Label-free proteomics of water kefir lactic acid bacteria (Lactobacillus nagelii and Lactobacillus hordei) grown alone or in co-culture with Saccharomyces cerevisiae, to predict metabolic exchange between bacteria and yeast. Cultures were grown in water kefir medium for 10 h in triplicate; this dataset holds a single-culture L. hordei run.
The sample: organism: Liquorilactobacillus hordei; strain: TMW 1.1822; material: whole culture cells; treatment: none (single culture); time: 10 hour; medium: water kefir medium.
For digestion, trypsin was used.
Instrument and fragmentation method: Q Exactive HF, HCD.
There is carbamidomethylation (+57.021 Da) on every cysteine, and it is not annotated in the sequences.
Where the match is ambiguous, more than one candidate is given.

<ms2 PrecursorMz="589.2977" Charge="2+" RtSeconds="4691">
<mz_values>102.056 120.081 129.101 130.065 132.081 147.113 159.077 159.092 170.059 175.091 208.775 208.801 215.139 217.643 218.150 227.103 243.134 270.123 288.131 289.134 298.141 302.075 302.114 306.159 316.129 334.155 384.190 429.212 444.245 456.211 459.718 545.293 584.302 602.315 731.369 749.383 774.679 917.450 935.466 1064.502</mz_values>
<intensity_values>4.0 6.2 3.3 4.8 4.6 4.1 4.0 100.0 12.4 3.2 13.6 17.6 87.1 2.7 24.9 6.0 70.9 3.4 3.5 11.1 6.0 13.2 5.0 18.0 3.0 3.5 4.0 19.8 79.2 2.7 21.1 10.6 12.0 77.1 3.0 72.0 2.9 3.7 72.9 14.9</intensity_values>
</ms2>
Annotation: 159.092 [imm(W)]; 215.139 [a2]; 444.245 [y4]; 602.315 [y6]; 935.466 [y8]; 749.383 [y7]; 243.134 [b2]; 218.150 [y2]; 459.718 [y8-NH3 2+]; 429.212 [b3]; 306.159 [internal WF-CO]; 1064.502 [y9]; 584.302 [y6-H2O]; 545.293 [y5]; 120.081 [imm(F)]; 298.141 [internal PEA]; 227.103 [internal PE]; 147.113 [y1]; 102.056 [imm(E)]; 159.077 [internal GT]; 917.450 [y8-H2O]; 334.155 [internal WF]; 129.101 [y1-H2O]; 316.129 [internal EW]; 731.369 [y7-H2O]
Peptide matches:
  IEWFGTPEAK	99%
Modified residues: none
Theoretical neutral mass: 1176.5815 Da
Cleavages seen: 8 of 9
Protein: Fructose-1,6-bisphosphate aldolase, class II (BSQ49_08535, A0A3Q8CKL4)
Position in protein: 278-287
Species: Liquorilactobacillus hordei